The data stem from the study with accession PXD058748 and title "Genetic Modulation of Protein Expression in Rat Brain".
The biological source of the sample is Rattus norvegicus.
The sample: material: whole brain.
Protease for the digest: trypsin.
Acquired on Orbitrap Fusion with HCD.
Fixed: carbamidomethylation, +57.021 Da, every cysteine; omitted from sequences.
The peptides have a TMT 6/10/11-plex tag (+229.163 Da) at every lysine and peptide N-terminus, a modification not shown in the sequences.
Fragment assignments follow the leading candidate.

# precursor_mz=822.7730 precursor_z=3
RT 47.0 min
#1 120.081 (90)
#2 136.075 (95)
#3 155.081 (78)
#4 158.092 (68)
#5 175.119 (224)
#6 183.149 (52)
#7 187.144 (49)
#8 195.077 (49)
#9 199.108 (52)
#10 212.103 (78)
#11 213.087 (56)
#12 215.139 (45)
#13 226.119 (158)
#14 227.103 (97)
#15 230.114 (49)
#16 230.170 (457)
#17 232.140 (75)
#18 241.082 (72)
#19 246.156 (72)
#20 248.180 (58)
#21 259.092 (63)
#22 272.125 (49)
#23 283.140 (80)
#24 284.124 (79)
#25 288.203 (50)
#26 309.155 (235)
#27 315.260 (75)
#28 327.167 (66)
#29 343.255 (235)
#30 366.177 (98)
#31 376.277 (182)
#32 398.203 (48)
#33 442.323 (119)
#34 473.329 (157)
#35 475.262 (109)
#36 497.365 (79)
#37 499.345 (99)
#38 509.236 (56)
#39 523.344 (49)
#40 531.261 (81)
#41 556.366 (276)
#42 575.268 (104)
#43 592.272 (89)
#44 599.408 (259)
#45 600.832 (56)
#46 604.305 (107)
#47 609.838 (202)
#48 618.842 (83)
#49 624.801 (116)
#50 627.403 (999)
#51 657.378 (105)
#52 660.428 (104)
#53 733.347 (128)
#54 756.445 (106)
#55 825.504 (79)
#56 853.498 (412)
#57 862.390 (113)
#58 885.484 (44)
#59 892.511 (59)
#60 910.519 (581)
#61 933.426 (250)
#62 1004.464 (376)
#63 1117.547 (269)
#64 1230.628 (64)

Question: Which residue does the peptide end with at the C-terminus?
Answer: R = arginine.

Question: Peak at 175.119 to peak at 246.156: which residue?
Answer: Between the peaks lies a gap of 71.037, matching alanine (A), for which the residue mass is 71.037.

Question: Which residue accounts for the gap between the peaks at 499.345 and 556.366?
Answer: A residue mass of 57.021, that of glycine (G), matches the observed gap of 57.021.

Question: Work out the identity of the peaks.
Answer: [(175.12, "y1 +R"), (246.16, "y2 +A"), (475.26, "y4 +TQ"), (604.31, "y5 +E"), (733.35, "y6 +E"), (862.39, "y7 +E"), (933.43, "y8 +A"), (1004.46, "y9 +A"), (1117.55, "y10 +L"), (1230.63, "y11 +L"), (343.26, "b1 +L"), (442.32, "b2 +V"), (499.35, "b3 +G"), (556.37, "b4 +G"), (627.40, "b5 +A"), (853.50, "b7 +PE"), (910.52, "b8 +G"), (158.09, "y1-NH3"), (892.51, "b8-H2O"), (315.26, "a1"), (599.41, "a5"), (825.50, "a7"), (155.08, "internal GP"), (187.14, "internal TL-CO"), (199.11, "internal PE-CO"), (212.10, "internal QT-H2O"), (215.14, "internal TL"), (226.12, "internal PQ"), (227.10, "internal PE"), (230.11, "internal QT"), (241.08, "internal EE-H2O"), (259.09, "internal EE"), (272.13, "internal AAE"), (283.14, "internal GPQ"), (284.12, "internal PEG"), (309.16, "internal PQT-H2O"), (327.17, "internal PQT"), (509.24, "internal PEGPQ"), (230.17, "cleaved tag")]

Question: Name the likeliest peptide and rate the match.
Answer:
- LVGGAPEGPQTLLAAEEETQAR [99%]

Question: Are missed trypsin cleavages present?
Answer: Zero missed sites.

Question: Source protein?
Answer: Choline/ethanolamine transporter FLVCR1 (Flvcr1, M0RB11), residues 54 to 75 (shared; other genes: 1).